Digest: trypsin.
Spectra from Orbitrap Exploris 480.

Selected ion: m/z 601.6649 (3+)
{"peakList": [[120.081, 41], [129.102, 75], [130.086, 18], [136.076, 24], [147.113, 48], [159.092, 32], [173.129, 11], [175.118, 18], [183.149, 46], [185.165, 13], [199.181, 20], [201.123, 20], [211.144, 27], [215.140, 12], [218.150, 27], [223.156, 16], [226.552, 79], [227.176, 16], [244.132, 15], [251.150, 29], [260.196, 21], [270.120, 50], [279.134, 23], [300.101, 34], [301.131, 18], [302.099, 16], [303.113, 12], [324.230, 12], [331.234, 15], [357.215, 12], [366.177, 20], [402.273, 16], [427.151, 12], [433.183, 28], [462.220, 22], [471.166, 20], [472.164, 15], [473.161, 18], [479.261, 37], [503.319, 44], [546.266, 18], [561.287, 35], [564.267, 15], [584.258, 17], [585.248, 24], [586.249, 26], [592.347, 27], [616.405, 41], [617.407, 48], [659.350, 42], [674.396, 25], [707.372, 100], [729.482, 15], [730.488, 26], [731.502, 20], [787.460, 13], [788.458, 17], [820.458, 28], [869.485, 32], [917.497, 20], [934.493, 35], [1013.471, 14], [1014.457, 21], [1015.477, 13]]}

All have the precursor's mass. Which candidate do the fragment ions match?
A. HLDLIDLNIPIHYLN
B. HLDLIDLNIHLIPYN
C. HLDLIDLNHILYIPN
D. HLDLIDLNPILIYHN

Best fit: D

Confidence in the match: 99%
Fragment annotation:
m/z 270.120: y2 +HN
m/z 433.183: y3 +Y
m/z 546.266: y4 +I
m/z 659.350: y5 +L
m/z 869.485: y7 +PI
m/z 251.150: b2 +HL
m/z 366.177: b3 +D
m/z 479.261: b4 +L
m/z 592.347: b5 +I
m/z 707.372: b6 +D
m/z 820.458: b7 +L
m/z 934.493: b8 +N
m/z 223.156: a2
m/z 324.230: int. PIL
m/z 503.319: int. ILIY
m/z 136.076: immonium Y